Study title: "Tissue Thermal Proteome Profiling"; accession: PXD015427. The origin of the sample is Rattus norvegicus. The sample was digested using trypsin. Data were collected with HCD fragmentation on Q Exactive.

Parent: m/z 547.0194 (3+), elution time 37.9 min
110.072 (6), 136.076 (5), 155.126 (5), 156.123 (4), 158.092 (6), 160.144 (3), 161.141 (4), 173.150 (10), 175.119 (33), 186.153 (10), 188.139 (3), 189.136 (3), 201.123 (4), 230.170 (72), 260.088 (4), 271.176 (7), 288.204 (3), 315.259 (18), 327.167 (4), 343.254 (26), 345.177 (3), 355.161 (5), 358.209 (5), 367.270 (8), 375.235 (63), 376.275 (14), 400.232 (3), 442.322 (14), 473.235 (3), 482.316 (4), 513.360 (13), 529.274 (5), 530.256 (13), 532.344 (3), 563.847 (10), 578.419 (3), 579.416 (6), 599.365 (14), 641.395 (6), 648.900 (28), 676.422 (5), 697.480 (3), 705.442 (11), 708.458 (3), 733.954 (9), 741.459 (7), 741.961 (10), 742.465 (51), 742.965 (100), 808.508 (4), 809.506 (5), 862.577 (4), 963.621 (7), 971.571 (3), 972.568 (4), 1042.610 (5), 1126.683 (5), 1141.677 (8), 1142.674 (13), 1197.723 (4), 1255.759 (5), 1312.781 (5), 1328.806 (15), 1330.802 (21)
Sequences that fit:
- [+229.1629]-IVAYTEK[+229.1629]K[+229.1629]	99%
Modified residues: a TMT 6/10/11-plex tag on the N-terminus, a TMT 6/10/11-plex tag on K7 and a TMT 6/10/11-plex tag on K8
Elemental formula: C68[13C]12H134N13[15N]3O19
Explained intensity: 33%
Observed mass: 1638.036 Da
Fragment ions: 136.076 imm. Y, 230.170 cleaved tag, 315.259 a(1), 343.254 b(1), 367.270 y(2)^2, 376.275 y(1), 442.322 b(2), 482.316 y(4)^2, 513.360 b(3), 563.847 y(5)^2, 599.365 y(6)^2, 648.900 y(7)^2, 676.422 b(4), 862.577 y(3), 963.621 y(4), 1126.683 y(5), 1197.723 y(6)